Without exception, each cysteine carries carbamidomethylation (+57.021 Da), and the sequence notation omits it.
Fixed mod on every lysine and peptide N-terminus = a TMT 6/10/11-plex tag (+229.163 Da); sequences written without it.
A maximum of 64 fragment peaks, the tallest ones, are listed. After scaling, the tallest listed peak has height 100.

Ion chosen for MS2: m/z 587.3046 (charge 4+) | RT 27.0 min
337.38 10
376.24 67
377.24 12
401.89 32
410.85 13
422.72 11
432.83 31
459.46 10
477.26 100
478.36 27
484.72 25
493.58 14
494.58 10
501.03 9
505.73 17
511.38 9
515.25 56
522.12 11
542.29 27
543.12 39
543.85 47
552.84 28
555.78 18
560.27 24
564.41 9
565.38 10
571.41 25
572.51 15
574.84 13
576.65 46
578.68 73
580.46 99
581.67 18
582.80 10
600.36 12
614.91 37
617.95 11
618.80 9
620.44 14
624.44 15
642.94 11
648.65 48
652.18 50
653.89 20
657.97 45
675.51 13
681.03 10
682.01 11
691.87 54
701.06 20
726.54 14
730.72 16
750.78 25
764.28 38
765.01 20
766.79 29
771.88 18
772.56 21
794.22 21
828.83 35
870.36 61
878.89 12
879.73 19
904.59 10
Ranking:
#1 TVIGCSGFHGDCLTLTK plus a sodium ion in place of a proton (+21.982 Da), site not determined (0.90)
Source protein: Proteasome subunit beta type-1 (PSMB1, P20618); Location: 78-94; Organism: Homo sapiens
Peaks accounted for:
337.38 10 unknown
376.24 67 y1
377.24 12 y1 isotope
401.89 32 unknown
410.85 13 unknown
422.72 11 unknown
432.83 31 y9^3+
459.46 10 unknown
477.26 100 y2
478.36 27 y2 isotope
484.72 25 unknown
493.58 14 unknown
494.58 10 unknown
501.03 9 unknown
505.73 17 unknown
511.38 9 unknown
515.25 56 a3
522.12 11 unknown
542.29 27 unknown
543.12 39 unknown
543.85 47 unknown
552.84 28 unknown
555.78 18 unknown
560.27 24 unknown
564.41 9 unknown
565.38 10 unknown
571.41 25 unknown
572.51 15 unknown
574.84 13 unknown
576.65 46 unknown
578.68 73 unknown
580.46 99 unknown
581.67 18 unknown
582.80 10 unknown
600.36 12 b4
614.91 37 unknown
617.95 11 unknown
618.80 9 unknown
620.44 14 unknown
624.44 15 unknown
642.94 11 unknown
648.65 48 y9^2+
652.18 50 unknown
653.89 20 unknown
657.97 45 unknown
675.51 13 unknown
681.03 10 unknown
682.01 11 unknown
691.87 54 b11^2+
701.06 20 unknown
726.54 14 unknown
730.72 16 unknown
750.78 25 unknown
764.28 38 unknown
765.01 20 unknown
766.79 29 unknown
771.88 18 b12^2+
772.56 21 unknown
794.22 21 unknown
828.83 35 b13^2+
870.36 61 unknown
878.89 12 b14^2+
879.73 19 unknown
904.59 10 unknown

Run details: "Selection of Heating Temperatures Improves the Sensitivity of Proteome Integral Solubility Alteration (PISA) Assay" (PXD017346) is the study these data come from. The biological material was derived from Homo sapiens. Recorded for this sample: material: cell line lysate. Proteins were subjected to digestion with trypsin. The instrument in this experiment was Orbitrap Fusion; ions were fragmented by CID. The fragment scans are low resolution (about ±0.5 m/z).